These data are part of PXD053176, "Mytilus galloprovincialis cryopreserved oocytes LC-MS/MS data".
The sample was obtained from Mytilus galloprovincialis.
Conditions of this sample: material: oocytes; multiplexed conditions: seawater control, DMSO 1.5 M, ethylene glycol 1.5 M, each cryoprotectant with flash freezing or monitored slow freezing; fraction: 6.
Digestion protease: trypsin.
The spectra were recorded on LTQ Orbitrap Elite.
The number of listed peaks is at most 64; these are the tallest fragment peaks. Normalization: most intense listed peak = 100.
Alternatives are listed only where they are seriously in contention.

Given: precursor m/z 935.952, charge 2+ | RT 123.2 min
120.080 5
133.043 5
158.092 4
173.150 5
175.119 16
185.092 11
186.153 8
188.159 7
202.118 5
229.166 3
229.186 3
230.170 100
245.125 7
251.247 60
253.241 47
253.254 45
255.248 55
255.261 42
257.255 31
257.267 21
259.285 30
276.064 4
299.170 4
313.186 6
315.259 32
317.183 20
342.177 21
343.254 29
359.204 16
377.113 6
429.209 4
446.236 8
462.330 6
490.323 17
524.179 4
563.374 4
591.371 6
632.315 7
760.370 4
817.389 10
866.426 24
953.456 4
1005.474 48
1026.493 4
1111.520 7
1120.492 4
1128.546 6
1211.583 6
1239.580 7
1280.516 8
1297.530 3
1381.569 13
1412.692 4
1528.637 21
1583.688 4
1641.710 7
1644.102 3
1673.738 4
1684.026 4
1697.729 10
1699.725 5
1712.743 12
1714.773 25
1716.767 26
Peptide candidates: {"(tmt)-LFTC(cam)DSTGQWSPSR": 0.99}
Modified residues: a TMT 6/10/11-plex tag on the N-terminus and carbamidomethylation on C4; Theoretical neutral mass: 1869.8882 Da; Matched intensity: 46%; Protein: CSMD (MGAL_10B076815, A0A8B6GEX6); Protein positions: 915-928; Order taken from the database: P12-S13
What each peak is:
| m/z | ion |
|---|---|
| 175.119 | y(1) +R |
| 359.204 | y(3) +PS |
| 446.236 | y(4) +S |
| 632.315 | y(5) +W |
| 760.370 | y(6) +Q |
| 817.389 | y(7) +G |
| 1005.474 | y(9) +ST |
| 1120.492 | y(10) +D |
| 1280.516 | y(11) +C(cam) |
| 1381.569 | y(12) +T |
| 1528.637 | y(13) +F |
| 343.254 | b(1) +(tmt)-L |
| 490.323 | b(2) +F |
| 591.371 | b(3) +T |
| 866.426 | b(5) +C(cam)D |
| 953.456 | b(6) +S |
| 1111.520 | b(8) +TG |
| 1239.580 | b(9) +Q |
| 158.092 | y(1)-NH3 |
| 245.125 | y(2)-NH3 |
| 342.177 | y(3)-NH3 |
| 429.209 | y(4)-NH3 |
| 315.259 | a(1) |
| 462.330 | a(2) |
| 563.374 | a(3) |
| 1211.583 | a(9) |
| 377.113 | internal-TC(cam)D |
| 524.179 | internal-FTC(cam)D |
| 120.080 | imm. F |
| 133.043 | imm. C(cam) |
| 230.170 | cleaved tag |